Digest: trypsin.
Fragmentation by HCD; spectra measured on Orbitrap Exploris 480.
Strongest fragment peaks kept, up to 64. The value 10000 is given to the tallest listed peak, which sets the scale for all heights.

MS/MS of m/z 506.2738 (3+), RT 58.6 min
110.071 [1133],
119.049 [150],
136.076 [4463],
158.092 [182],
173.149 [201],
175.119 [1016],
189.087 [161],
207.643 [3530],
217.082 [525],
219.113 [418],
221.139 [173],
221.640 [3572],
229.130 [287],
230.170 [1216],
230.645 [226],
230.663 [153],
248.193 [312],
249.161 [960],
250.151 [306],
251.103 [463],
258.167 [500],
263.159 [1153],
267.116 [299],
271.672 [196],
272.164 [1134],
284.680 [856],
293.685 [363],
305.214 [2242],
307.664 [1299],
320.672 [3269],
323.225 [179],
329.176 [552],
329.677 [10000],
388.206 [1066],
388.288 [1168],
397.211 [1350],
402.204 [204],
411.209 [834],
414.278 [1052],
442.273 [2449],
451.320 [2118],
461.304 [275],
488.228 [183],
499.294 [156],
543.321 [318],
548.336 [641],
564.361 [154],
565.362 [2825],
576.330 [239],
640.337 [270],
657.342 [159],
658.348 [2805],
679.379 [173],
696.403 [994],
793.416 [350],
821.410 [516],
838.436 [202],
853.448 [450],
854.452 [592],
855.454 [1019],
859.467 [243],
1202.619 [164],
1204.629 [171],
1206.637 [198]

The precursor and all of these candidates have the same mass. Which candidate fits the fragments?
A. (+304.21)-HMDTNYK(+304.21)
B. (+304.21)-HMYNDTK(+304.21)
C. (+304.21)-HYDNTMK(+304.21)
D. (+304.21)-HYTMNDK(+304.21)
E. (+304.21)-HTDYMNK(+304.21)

Result: E, (+304.21)-HTDYMNK(+304.21).

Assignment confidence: 0.99
Fragment ions: 110.071 imm(H); 136.076 imm(Y); 189.087 TD-CO internal; 217.082 TD internal; 221.640 b1++; 263.159 b2-H2O++; 272.164 b2++; 305.214 tag ion; 320.672 b3-H2O++; 329.677 b3++; 402.204 b4-H2O++; 411.209 b4++; 414.278 a1; 442.273 b1; 451.320 y1; 543.321 b2; 548.336 y2-NH3; 565.362 y2; 640.337 b3-H2O; 658.348 b3; 679.379 y3-NH3; 696.403 y3; 793.416 a4; 821.410 b4; 859.467 y4